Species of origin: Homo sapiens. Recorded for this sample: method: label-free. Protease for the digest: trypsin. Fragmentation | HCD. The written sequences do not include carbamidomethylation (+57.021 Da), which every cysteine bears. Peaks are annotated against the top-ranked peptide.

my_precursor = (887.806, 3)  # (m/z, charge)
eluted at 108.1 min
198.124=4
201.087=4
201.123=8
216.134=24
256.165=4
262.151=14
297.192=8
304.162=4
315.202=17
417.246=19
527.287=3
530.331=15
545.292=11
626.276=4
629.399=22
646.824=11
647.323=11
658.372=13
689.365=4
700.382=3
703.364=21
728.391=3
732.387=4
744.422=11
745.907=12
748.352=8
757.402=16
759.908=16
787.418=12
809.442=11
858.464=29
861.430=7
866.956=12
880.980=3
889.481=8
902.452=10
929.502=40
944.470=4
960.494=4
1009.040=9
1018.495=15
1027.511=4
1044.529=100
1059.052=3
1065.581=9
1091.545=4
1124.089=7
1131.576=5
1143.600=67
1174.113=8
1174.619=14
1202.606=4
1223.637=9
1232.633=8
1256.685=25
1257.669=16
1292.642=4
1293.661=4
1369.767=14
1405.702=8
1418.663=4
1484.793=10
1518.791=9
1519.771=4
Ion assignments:
y2 +ER 304.162
y3 +L 417.246
y4 +I 530.331
y5 +V 629.399
y6 +D 744.422
y7 +N 858.464
y8 +A 929.502
y9 +D 1044.529
y10 +V 1143.600
y11 +L 1256.685
y12 +L 1369.767
y13 +D 1484.793
y18++ 1059.052
y20++ +TE 1174.113
y21++ +V 1223.637
b2 +SK 216.134
b3 +V 315.202
b5 +TE 545.292
b6 +L 658.372
b7 +E 787.418
b8 +D 902.452
b11 +KFD 1292.642
b11++ 646.824
b12 +L 1405.702
b12++ 703.364
b13 +L 1518.791
b13++ 759.908
b14++ +V 809.442
b15++ +D 866.956
y9-NH3 1027.511
b2-H2O 198.124
b3-H2O 297.192
b5-H2O 527.287
int(VT) 201.123
b11++ isotope 647.323
y20++ isotope 1174.619
Potential peptides:
  SKVTELEDKFDLLVDANDVILER: high
Modifications: none | Calculated monoisotopic mass: 2660.3909 Da | Share of listed intensity explained: 76% | Bond coverage: 18 of 22 | Taxon: Homo sapiens